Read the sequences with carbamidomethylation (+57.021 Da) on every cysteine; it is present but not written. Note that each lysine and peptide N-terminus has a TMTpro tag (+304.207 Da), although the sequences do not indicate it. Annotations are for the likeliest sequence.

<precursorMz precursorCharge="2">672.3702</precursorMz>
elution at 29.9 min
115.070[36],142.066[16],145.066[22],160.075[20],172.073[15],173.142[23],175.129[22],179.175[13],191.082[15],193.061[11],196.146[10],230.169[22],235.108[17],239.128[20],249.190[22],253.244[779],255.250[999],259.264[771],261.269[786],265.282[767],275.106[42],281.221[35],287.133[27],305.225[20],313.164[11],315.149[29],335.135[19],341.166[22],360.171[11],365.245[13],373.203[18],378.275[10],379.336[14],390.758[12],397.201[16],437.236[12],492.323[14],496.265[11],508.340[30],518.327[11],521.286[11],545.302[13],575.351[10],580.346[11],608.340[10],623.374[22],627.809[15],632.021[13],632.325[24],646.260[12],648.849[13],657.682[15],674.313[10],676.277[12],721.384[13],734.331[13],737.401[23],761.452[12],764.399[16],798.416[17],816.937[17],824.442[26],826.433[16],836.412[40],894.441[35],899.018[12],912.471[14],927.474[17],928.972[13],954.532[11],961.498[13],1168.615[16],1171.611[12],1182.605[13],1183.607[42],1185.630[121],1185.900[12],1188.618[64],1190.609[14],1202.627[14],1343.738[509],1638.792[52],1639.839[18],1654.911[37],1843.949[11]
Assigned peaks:
* 508.34 = y2 +GK
* 623.37 = y3 +D
* 737.40 = y4 +N
* 824.44 = y5 +S
* 721.38 = b4
* 836.41 = b5 +D
* 1343.74 = p
Proposed peptide: SQSNDGK - 0.90
Bonds covered: 4 of 6; Order taken from the database: S1-Q2, G6-K7

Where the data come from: Species sampled: Cricetulus griseus. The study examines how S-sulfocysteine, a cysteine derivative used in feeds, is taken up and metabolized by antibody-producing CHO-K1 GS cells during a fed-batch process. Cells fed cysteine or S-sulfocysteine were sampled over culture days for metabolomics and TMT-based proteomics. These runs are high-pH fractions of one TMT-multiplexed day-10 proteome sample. Cleavage enzyme: trypsin. Run on timsTOF Pro.